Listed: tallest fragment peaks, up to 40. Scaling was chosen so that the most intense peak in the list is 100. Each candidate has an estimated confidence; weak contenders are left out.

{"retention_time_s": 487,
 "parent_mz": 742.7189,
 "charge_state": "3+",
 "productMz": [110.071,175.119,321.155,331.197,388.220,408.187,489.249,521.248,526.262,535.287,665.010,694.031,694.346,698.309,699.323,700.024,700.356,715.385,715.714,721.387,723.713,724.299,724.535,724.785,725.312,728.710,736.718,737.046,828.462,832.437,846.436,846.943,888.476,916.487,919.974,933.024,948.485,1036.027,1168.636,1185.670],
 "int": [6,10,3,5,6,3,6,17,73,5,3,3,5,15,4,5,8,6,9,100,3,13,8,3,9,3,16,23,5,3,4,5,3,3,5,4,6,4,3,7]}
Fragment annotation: {"y3": 331.197, "y4": 388.220, "y5": 535.287, "y8": 828.462, "y11": 1185.670, "b9(2+)": 521.248, "b15(2+)": 846.436, "b16(2+)": 919.974, "b17(2+)": 948.485, "y11-NH3": 1168.636, "parent-CH4SO(3+)": 721.387, "parent-H2O(3+)": 736.718, "parent-NH3(3+)": 737.046, "b15(2+)+i": 846.943}
Peptide: RPSGQM(ox)RPDQTKPPVFGPSK - 0.90
Mods: oxidation on M6 | Monoisotopic mass: 2225.1375 Da | Precursor mass error: -1.2 ppm | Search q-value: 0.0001 | Measured neutral mass: 2225.135 Da | Residues whose order the peaks leave open: R1-D9, Q10-K12, P13-V15, P18-K20

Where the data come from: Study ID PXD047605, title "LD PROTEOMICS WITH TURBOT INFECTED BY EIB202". Species of origin: Scophthalmus maximus. Sample details: material: liver lipid droplets; time: 48 hours post-injection; treatment: PBS injection (control). Protein cleavage by trypsin. Spectra were acquired by HCD fragmentation; the instrument was Q Exactive HF.